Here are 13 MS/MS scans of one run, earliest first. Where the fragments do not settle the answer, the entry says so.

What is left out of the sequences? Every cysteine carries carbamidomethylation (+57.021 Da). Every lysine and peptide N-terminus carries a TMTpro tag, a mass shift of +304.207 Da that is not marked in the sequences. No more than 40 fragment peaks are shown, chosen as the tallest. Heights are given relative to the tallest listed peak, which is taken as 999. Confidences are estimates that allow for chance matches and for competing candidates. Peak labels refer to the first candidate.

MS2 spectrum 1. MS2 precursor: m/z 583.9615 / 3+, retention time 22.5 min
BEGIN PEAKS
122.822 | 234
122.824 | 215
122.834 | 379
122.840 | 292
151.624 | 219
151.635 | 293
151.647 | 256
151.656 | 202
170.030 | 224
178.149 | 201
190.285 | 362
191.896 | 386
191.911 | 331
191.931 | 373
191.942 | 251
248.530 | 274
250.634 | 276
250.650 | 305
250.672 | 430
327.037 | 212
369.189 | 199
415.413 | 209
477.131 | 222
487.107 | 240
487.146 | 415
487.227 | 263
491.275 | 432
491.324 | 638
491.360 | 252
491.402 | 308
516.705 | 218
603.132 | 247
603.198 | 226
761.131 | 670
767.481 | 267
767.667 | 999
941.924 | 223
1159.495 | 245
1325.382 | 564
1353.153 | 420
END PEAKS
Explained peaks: -
Candidate peptides: no confident match
Measured neutral mass: 1748.863 Da

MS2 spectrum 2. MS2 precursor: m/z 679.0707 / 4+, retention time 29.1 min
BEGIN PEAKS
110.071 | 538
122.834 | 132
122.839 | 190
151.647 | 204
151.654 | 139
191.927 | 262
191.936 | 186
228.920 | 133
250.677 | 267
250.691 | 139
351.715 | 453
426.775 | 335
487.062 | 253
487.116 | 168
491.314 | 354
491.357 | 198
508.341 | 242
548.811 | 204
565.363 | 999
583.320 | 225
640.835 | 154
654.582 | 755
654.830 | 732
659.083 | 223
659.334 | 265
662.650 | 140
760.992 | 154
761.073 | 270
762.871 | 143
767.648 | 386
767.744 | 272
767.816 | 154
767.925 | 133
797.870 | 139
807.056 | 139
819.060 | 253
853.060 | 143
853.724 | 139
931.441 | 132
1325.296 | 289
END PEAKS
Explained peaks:
508.341 → y(2)
565.363 → y(3)
351.715 → y(4)^2
426.775 → b(2)^2
548.811 → b(4)^2
491.314 → y(2)-NH3
583.320 → b(5)-H3PO4^2
640.835 → b(6)-H3PO4^2
762.871 → b(8)-H3PO4^2
654.582 → prec-H3PO4^4
110.071 → H immonium
654.830 → prec-H3PO4^4+i
Candidate peptides: {"KDEDS[+79.9663]DDESQSSHGGK": "95%"}
Mass error: -5.9 ppm; Measured neutral mass: 2712.254 Da

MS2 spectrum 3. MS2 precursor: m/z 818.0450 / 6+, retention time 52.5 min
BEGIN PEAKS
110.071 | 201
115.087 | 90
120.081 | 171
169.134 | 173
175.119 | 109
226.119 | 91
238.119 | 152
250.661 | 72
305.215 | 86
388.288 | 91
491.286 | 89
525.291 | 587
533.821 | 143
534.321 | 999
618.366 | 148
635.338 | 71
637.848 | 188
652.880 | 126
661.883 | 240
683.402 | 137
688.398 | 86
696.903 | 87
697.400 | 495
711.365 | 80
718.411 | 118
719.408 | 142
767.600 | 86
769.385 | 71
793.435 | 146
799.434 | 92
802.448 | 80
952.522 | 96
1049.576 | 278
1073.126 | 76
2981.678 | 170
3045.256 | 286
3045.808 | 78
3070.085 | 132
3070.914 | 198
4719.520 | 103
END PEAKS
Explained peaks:
175.119 → y(1)
718.411 → y(6)
952.522 → y(8)
1049.576 → y(9)
525.291 → y(9)^2
637.848 → y(11)^2
711.365 → y(12)^2
635.338 → b(4)
534.321 → b(5)^2
618.366 → b(7)^2
661.883 → b(8)^2
697.400 → b(9)^2
652.880 → b(8)-H2O^2
688.398 → b(9)-H2O^2
226.119 → internal PQ
110.071 → H immonium
120.081 → F immonium
305.215 → cleaved tag
Candidate peptides: {"GSGEKPASAPVDDTES[+79.9663]LHS[+79.9663]QGEEEFEM[+15.9949]PQPPHGHVLHR": "35%", "GSGEKPASAPVDDT[+79.9663]ESLHS[+79.9663]QGEEEFEM[+15.9949]PQPPHGHVLHR": "20%", "GSGEKPASAPVDDT[+79.9663]ES[+79.9663]LHSQGEEEFEM[+15.9949]PQPPHGHVLHR": "15%", "GSGEKPAS[+79.9663]APVDDTESLHS[+79.9663]QGEEEFEM[+15.9949]PQPPHGHVLHR": "5%"}
Measured neutral mass: 4902.226 Da

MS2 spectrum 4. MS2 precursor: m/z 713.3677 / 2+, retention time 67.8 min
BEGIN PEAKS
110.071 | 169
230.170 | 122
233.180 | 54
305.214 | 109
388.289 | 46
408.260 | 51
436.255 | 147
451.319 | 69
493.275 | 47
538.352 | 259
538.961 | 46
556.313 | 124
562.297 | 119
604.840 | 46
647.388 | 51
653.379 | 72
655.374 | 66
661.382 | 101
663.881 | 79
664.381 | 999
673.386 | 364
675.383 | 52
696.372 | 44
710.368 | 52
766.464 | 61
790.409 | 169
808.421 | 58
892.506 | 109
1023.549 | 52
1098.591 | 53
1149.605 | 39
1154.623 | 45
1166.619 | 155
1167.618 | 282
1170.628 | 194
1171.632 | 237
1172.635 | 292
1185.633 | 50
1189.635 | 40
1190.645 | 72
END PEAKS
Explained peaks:
451.319 → y(1)
538.352 → y(2)
653.379 → y(3)
766.464 → y(4)
436.255 → b(1)
493.275 → b(2)
892.506 → y(6)-H3PO4
562.297 → b(3)-H3PO4
675.383 → b(4)-H3PO4
790.409 → b(5)-H3PO4
408.260 → a(1)
664.381 → prec-H3PO4^2
305.214 → cleaved tag
Candidate peptides: {"MGS[+79.9663]LDSK": "95%"}
Mass error: -1.6 ppm; Measured neutral mass: 1424.721 Da

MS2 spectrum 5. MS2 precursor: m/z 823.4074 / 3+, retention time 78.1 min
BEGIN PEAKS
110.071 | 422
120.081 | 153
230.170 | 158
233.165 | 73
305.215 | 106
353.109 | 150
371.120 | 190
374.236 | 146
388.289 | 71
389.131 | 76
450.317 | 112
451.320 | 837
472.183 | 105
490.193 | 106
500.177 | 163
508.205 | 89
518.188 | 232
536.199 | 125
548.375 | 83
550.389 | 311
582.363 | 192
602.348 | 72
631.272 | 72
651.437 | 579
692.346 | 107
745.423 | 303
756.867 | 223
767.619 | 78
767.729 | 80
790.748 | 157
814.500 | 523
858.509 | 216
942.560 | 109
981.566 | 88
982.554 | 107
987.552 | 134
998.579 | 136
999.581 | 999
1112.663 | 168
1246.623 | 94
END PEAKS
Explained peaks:
451.320 → y(1)
582.363 → y(2)
745.423 → y(3)
858.509 → y(4)
987.552 → y(5)
602.348 → b(3)-H3PO4
1246.623 → b(10)-H3PO4
692.346 → b(11)-H3PO4^2
756.867 → b(12)-H3PO4^2
790.748 → prec-H3PO4^3
110.071 → H immonium
305.215 → cleaved tag
Candidate peptides: {"S[+79.9663]LDGASVSENHEIYMK": "90%"}
Mass error: +2.1 ppm; Measured neutral mass: 2467.200 Da

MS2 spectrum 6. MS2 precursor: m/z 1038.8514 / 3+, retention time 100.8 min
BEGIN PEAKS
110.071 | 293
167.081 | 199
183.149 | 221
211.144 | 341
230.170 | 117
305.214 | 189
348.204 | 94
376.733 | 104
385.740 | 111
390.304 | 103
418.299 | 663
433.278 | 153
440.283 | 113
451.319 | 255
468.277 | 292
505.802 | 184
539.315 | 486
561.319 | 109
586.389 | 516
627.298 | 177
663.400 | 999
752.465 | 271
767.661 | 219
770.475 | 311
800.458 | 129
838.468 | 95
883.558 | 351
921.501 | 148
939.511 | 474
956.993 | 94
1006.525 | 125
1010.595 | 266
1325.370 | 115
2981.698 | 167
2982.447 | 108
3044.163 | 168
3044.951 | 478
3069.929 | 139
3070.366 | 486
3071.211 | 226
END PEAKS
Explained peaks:
451.319 → y(1)
663.400 → y(3)
800.458 → y(4)
1010.595 → y(6)
505.802 → y(6)^2
468.277 → b(1)
539.315 → b(2)
838.468 → b(5)
939.511 → b(6)
561.319 → y(7)-NH3^2
921.501 → b(6)-H2O
440.283 → a(1)
348.204 → internal PLH
110.071 → H immonium
305.214 → cleaved tag
Candidate peptides: {"YAPTTTPS[+79.9663]PEDGFEVQPLHPDK": "90%"}
Mass error: +2.6 ppm; Measured neutral mass: 3113.532 Da

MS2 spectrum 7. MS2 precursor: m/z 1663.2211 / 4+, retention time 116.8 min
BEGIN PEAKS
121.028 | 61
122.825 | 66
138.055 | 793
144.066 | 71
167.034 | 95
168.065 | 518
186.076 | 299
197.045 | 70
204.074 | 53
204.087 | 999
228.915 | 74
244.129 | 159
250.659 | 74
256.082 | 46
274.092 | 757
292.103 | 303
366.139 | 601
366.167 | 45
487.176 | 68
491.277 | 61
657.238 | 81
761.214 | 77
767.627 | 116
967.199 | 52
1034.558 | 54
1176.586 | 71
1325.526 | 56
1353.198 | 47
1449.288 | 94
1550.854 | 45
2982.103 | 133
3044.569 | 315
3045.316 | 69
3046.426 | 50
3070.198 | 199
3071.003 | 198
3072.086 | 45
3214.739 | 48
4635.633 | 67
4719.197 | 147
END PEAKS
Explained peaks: -
Candidate peptides: unassigned
Measured neutral mass: 6648.855 Da

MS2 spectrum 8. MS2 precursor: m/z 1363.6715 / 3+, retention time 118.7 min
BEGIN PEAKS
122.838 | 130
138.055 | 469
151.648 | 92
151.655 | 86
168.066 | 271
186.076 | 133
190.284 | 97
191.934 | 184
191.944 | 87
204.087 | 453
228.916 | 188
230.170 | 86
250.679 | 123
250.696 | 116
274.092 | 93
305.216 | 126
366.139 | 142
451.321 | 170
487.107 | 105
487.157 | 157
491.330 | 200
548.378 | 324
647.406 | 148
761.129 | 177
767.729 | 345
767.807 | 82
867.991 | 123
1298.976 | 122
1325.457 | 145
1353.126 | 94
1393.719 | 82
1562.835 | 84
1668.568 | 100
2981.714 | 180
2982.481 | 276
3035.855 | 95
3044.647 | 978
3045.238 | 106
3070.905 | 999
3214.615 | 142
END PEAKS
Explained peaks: -
Candidate peptides: unassigned
Measured neutral mass: 4087.993 Da

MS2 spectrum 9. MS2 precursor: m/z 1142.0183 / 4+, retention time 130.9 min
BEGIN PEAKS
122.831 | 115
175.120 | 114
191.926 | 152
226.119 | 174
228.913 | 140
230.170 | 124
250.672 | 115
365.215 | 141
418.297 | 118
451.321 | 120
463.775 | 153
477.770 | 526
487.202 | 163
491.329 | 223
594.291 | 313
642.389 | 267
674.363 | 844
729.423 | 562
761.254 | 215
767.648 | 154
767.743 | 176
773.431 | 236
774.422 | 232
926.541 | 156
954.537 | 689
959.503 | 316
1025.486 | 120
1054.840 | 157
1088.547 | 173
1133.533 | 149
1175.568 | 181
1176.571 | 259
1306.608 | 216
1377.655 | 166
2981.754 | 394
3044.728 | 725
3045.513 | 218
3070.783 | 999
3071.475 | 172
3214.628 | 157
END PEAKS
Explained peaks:
175.120 → y(1)
674.363 → y(6)
773.431 → y(7)
959.503 → y(9)
1088.547 → y(10)
1175.568 → y(11)
1306.608 → y(12)
1377.655 → y(13)
418.297 → b(1)
642.389 → b(3)
729.423 → b(4)
365.215 → b(4)^2
954.537 → b(6)
477.770 → b(6)^2
774.422 → b(12)^2
926.541 → a(6)
226.119 → internal PQ
594.291 → internal PPNLGD
1176.571 → y(11)+i
Candidate peptides: {"LSHSPQPPNLGDPVEHLS[+79.9663]ETSGDS[+79.9663]LEAMSEGEVPSPFAR": "20%", "LSHSPQPPNLGDPVEHLSETS[+79.9663]GDS[+79.9663]LEAMSEGEVPSPFAR": "20%", "LSHSPQPPNLGDPVEHLS[+79.9663]ETS[+79.9663]GDSLEAMSEGEVPSPFAR": "20%", "LSHSPQPPNLGDPVEHLSET[+79.9663]SGDS[+79.9663]LEAMSEGEVPSPFAR": "10%"}
Measured neutral mass: 4564.044 Da

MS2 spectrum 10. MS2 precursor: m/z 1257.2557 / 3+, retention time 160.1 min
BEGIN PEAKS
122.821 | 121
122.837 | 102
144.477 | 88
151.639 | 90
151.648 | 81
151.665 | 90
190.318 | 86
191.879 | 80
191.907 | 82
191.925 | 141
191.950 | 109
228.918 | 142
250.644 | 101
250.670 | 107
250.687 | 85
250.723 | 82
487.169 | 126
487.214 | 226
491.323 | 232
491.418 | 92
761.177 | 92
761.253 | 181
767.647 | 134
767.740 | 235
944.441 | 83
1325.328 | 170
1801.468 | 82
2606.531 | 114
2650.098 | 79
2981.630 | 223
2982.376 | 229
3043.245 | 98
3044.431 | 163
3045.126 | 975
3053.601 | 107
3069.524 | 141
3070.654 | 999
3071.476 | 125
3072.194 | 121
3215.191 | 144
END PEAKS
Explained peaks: -
Candidate peptides: none found
Measured neutral mass: 3768.745 Da

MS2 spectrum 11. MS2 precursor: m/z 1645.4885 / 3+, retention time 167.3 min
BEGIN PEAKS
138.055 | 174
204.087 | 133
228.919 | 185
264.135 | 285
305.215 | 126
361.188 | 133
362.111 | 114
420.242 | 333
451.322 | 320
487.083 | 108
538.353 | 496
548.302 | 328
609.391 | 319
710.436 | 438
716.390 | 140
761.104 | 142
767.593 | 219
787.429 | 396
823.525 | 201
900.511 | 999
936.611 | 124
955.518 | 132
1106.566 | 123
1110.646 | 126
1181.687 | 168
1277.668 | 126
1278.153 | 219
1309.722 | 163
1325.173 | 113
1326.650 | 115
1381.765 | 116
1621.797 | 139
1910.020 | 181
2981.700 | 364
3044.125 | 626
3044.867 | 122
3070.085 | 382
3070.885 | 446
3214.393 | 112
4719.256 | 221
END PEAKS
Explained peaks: -
Candidate peptides: no confident match
Measured neutral mass: 4933.444 Da

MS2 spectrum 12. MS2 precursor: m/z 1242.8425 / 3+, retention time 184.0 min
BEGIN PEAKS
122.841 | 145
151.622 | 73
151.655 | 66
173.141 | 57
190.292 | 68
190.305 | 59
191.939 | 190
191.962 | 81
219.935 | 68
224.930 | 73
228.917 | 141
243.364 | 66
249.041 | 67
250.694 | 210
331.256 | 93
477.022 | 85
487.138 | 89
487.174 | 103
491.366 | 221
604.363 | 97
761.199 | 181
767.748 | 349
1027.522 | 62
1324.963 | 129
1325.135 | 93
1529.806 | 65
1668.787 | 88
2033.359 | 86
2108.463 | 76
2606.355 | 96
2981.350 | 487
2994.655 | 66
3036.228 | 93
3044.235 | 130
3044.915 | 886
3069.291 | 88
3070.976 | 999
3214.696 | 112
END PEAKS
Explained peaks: -
Candidate peptides: unknown
Measured neutral mass: 3725.506 Da

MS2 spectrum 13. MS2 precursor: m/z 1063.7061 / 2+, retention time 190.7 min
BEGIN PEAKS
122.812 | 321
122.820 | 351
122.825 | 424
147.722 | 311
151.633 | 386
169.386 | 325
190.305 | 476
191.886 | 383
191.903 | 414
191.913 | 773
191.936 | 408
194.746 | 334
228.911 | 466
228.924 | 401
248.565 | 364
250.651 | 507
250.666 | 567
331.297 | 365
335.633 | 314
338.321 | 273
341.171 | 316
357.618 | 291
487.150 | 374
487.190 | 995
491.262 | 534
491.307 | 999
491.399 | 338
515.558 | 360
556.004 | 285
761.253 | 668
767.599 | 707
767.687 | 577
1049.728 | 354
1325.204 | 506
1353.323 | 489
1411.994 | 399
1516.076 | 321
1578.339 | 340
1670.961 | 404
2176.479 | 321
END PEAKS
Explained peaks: -
Candidate peptides: unknown
Measured neutral mass: 2125.398 Da

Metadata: Organism of origin: Mus musculus. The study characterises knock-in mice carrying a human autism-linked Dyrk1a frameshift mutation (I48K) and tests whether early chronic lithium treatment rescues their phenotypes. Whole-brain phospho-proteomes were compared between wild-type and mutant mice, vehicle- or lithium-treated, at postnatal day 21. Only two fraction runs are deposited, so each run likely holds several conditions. Sample details: material: whole brain; time: postnatal day 21; extract: phosphopeptide immunoaffinity enrichment. Digestion enzyme: trypsin. Spectra were acquired by HCD fragmentation; the instrument was Orbitrap Fusion.